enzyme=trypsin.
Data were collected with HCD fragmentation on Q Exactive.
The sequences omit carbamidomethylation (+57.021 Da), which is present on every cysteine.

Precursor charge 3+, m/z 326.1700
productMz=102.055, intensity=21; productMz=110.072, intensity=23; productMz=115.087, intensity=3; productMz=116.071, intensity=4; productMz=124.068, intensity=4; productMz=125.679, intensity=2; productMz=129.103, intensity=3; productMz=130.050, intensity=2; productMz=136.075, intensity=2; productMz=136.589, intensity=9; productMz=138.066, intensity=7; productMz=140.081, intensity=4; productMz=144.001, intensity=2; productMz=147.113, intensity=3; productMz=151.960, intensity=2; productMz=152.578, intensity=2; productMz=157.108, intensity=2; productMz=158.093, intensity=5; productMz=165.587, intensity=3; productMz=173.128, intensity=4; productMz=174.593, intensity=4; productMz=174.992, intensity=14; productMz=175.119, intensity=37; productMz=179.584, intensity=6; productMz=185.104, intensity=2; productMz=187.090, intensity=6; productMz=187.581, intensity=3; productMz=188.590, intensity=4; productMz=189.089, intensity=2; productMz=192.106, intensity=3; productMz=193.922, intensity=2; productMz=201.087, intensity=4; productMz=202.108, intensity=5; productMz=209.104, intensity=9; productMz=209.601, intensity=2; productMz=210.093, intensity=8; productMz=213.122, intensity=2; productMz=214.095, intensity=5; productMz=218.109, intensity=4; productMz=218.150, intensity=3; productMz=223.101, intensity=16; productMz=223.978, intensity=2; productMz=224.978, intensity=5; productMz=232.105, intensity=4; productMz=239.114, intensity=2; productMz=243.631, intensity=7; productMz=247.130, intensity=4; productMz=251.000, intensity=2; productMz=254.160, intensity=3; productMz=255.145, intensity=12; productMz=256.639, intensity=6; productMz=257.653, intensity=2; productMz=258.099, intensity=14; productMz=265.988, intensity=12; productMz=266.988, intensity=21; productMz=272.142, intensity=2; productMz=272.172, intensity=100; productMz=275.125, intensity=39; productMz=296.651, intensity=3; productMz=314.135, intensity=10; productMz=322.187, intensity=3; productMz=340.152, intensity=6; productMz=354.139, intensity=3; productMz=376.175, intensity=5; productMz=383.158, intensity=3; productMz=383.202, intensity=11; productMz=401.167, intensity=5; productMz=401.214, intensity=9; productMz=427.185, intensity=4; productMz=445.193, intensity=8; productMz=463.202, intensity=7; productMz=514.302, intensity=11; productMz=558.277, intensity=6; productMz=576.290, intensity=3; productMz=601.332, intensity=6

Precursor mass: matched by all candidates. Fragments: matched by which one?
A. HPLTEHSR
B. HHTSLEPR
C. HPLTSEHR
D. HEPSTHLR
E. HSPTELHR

Answer: B (HHTSLEPR). Matched b and y fragment ions: 1 for A, 14 for B, 1 for C, 1 for D and 1 for E.

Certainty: 99%
Ions assigned:
102.06 immonium E
110.07 immonium H
136.59 y2²⁺
138.07 b2²⁺
157.11 y1-H2O
158.09 y1-NH3
175.12 y1
179.58 b3-H2O²⁺
188.59 b3²⁺
189.09 int. TS
192.11 y3-H2O²⁺
223.10 b4-H2O²⁺
232.11 b4²⁺
239.11 int. HT
247.13 a2
254.16 y2-H2O
255.15 y2-NH3
257.65 y4²⁺
272.17 y2
275.13 b2
376.18 b3
383.20 y3-H2O
401.21 y3
445.19 b4-H2O
463.20 b4
514.30 y4
558.28 b5-H2O
576.29 b5
601.33 y5